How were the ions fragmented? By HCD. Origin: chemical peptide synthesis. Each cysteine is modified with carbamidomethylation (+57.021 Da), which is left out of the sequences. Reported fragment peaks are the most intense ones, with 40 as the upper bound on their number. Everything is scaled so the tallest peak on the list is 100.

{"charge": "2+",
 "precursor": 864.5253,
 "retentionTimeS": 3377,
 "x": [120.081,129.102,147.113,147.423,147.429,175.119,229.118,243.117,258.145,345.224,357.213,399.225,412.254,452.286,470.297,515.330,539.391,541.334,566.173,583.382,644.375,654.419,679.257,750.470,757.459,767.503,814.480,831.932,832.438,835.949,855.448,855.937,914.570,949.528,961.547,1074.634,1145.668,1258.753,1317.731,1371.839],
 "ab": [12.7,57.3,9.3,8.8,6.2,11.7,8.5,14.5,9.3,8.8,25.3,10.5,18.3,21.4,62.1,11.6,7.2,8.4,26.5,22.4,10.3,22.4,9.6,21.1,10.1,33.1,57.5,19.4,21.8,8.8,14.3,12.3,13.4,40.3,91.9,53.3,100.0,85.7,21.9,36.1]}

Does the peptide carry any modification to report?
No, none.

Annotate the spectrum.
1145.668 = y11; 961.547 = y9; 1258.753 = y12; 470.297 = b4; 814.480 = y8; 1074.634 = y10; 1371.839 = y13; 767.503 = b7; 357.213 = b3; 583.382 = b5; 654.419 = b6; 452.286 = b4-H2O; 750.470 = y14++; 914.570 = b8; 120.081 = imm(F); 175.119 = y1; 515.330 = y5; 644.375 = y6; 757.459 = y7; 258.145 = int. EK; 345.224 = y3; 229.118 = b2

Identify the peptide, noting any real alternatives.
{"VEKIIAIFGLEGLGLR": 0.99}